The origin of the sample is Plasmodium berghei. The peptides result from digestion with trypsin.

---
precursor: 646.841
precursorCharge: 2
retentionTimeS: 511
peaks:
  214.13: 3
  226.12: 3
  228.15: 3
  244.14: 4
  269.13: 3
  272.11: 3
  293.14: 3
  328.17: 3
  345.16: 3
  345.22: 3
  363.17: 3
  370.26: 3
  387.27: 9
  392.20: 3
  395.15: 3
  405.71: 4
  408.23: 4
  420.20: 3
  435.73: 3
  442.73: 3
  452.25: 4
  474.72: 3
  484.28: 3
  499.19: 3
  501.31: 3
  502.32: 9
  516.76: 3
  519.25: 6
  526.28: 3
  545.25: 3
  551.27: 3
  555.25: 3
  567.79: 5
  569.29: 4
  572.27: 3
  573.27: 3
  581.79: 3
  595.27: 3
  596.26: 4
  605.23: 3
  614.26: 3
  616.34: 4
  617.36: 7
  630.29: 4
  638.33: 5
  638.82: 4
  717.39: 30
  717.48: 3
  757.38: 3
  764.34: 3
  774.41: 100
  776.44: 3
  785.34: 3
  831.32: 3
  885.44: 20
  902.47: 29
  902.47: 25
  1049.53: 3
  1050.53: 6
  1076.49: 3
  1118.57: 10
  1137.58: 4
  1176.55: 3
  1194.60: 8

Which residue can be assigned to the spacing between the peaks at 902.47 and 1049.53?
Gap: 147.06 | Match: phenylalanine (F) | Residue mass: 147.07

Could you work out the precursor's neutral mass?
Subtract 1.00728 from the m/z and multiply the result by 2: 1291.667 Da.

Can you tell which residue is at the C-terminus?
R = arginine.

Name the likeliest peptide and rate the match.
VGSFQGTDNVLR
Certainty: firm

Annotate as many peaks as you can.
774.41  y7
717.39  y6
902.47  y8
885.44  y8-NH3
387.27  y3
519.25  b5
616.34  y5
1049.53  y9
1176.55  y11-NH3
484.28  y4-NH3
442.73  y8-H2O++
516.76  y9-NH3++
226.12  b3-H2O
757.38  y7-NH3
501.31  y4

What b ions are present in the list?
b5.

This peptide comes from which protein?
Pyruvate kinase (PBK173_000291300, A0A0Y9XVA3), residues 459 to 470.

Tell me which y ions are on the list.
y3, y4, y5, y6, y7, y8 and y9.